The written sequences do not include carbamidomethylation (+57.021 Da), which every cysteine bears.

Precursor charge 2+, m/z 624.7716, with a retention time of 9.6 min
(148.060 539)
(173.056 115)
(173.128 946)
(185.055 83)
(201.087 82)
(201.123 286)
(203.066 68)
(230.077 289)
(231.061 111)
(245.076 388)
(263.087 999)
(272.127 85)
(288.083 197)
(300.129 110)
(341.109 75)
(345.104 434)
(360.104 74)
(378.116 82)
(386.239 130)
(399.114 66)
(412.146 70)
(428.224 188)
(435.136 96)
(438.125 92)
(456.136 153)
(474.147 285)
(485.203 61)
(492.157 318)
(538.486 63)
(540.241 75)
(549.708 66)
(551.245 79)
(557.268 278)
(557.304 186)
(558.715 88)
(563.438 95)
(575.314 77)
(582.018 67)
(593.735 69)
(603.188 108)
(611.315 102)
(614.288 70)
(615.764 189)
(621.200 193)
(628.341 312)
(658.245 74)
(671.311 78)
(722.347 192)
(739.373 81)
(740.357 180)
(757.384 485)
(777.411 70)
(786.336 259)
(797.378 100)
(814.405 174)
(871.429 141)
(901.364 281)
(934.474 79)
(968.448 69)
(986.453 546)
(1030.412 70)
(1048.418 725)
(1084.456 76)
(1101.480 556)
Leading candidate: SLKGGNAEGGDDE
Confidence: 99%
Modifications: none; Chemical formula: C48H77N15O24; Mass error: +1.6 ppm; Intensity explained: 78%; Backbone bonds with an ion: 9 of 12; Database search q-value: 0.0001; Precursor neutral mass: 1247.529 Da; Residues whose order the peaks leave open: S1-L2, K3-G4, G5-N6
Peak labels:
mz,ion
148.060,y_1
173.056,internal GD
173.128,a_2
201.087,internal AE
201.123,b_2
203.066,internal DD-28
230.077,internal GGD
231.061,internal DD
245.076,y_2-18
263.087,y_2
288.083,internal GDD
300.129,internal GGNA
345.104,internal GGDD
360.104,y_3-18
378.116,y_3
386.239,b_4
435.136,y_4
474.147,y_5-18
492.157,y_5
551.245,b_12^2
557.304,b_6
603.188,y_6-18
611.315,b_7-17
615.764,prec-18^2
621.200,y_6
628.341,b_7
739.373,b_8-18
740.357,b_8-17
757.384,b_8
797.378,b_9-17
814.405,b_9
871.429,b_10
968.448,b_11-18
986.453,b_11
1030.412,y_11-18
1048.418,y_11
1084.456,b_12-17
1101.480,b_12

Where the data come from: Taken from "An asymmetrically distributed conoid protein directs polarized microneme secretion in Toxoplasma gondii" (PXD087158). organism=Toxoplasma gondii ME49. Sample details: extract: streptavidin enrichment of biotinylated proteins, in-gel tryptic digest. The proteins were cleaved with trypsin.